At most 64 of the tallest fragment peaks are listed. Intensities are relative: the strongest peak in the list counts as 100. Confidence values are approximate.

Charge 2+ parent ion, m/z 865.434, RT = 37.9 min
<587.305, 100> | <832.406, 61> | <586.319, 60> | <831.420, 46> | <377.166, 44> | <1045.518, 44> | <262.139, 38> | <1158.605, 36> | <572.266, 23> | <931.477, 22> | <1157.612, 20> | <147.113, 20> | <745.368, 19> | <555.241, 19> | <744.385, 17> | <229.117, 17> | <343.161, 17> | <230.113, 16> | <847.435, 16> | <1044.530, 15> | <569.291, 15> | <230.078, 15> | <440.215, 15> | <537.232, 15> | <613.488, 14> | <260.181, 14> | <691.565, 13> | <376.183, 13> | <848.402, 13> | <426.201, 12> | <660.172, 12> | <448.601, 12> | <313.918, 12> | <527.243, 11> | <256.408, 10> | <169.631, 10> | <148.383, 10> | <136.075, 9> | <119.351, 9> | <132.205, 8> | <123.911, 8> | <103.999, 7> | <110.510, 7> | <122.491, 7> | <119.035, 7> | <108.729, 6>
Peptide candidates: {"LDNTQLNVSGTPLN(+0.98)DK": 0.90}
Theoretical neutral mass: 1728.8530 Da | Observed mass: 1728.853 Da | Residues whose order the peaks leave open: L1-D2, T4-Q5, G10-T11, P12-L13
Assignments:
  587.305 y5
  832.406 y8
  377.166 y3
  1045.518 y10
  262.139 y2
  1158.605 y11
  572.266 b5
  931.477 y9
  147.113 y1
  745.368 y7
  555.241 b5-NH3
  229.117 b2
  343.161 b3
  230.113 TQ internal
  569.291 y5-H2O
  230.078 DN internal
  426.201 b4-H2O

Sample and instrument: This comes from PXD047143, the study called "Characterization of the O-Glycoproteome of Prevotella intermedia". Species: Prevotella intermedia ATCC 25611 = DSM 20706. Recorded for this sample: strain: ATCC 25611. Proteolysis was carried out with trypsin. MS used: Orbitrap Fusion Lumos.